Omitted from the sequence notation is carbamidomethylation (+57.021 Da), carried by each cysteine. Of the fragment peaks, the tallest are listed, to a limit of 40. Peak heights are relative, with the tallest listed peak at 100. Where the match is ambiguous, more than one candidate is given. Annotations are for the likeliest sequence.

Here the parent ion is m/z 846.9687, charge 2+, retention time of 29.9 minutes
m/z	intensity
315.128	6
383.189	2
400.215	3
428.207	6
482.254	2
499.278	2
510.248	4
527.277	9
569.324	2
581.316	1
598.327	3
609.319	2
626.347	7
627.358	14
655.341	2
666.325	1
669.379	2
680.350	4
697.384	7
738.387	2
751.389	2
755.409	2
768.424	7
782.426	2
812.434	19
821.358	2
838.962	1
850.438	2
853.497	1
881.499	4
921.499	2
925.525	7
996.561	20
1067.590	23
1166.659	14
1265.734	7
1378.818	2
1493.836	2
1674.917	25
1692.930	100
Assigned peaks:
ion	m/z
b3	315.128
a4	400.215
b4	428.207
b5-NH3	510.248
b5	527.277
b6-NH3	609.319
b6	626.347
y5	627.358
b7-NH3	680.350
b7	697.384
y6-NH3	738.387
b8-NH3	751.389
y6	755.409
b8	768.424
y7	812.434
b9	881.499
b10-NH3	921.499
y8	925.525
y9	996.561
y10	1067.590
y11	1166.659
y12	1265.734
y13	1378.818
y14	1493.836
parent	1692.930
Candidate: QADIVVAAIGQPHFVK 99%
Mods: none
Elemental formula: C78H125N21O21
Theoretical neutral mass: 1691.9359 Da
Backbone bonds with an ion: 10 of 15
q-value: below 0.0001
Source protein: C-1-tetrahydrofolate synthase, cytoplasmic (PDIGIT_LOCUS15398, A0A9W4UXH0)
Location: 283-298
Organism: Periconia digitata
Neutral mass: 1691.923 Da
Order not fixed by the main ion series: Q1-A2, P12-K16

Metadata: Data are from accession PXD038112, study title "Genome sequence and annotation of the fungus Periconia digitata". The sample derives from Periconia digitata. Sample details: strain: Y3 (CNCM I-4278); material: mycelium. enzyme=trypsin. Acquisition was done on timsTOF Pro.